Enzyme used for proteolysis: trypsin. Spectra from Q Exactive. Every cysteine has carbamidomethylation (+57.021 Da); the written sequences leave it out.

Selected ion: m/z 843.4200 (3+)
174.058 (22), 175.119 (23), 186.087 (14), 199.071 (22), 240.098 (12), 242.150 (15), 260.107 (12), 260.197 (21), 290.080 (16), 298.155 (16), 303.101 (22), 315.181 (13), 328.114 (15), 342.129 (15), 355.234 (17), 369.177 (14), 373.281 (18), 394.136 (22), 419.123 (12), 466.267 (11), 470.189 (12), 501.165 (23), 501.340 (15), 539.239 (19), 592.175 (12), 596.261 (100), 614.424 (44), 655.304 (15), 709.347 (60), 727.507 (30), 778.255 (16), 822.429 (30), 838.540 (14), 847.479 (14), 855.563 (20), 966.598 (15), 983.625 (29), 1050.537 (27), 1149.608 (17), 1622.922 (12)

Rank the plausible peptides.
(+42.01)-MECEWKPDEQGLQQILQLLK, probability 99%

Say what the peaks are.
614.424 -> y5+ | 727.507 -> y6+ | 983.625 -> y8+ | 174.058 -> b1+ | 303.101 -> b2+ | 260.197 -> y2+ | 855.563 -> y7+ | 373.281 -> y3+ | 355.234 -> internal QIL | 778.255 -> b5+ | 342.129 -> internal PDE | 966.598 -> y8-NH3+ | 501.340 -> y4+ | 838.540 -> y7-NH3+ | 470.189 -> internal PDEQ | 592.175 -> b4+ | 1622.922 -> y14+ | 419.123 -> internal ECE

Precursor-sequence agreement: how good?
The theoretical m/z is 843.4223, which gives an error of -2.7 ppm.

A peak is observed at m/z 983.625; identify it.
Peak at m/z 983.625, assigned y8+: the last 8 residues (QQILQLLK), charge 1+.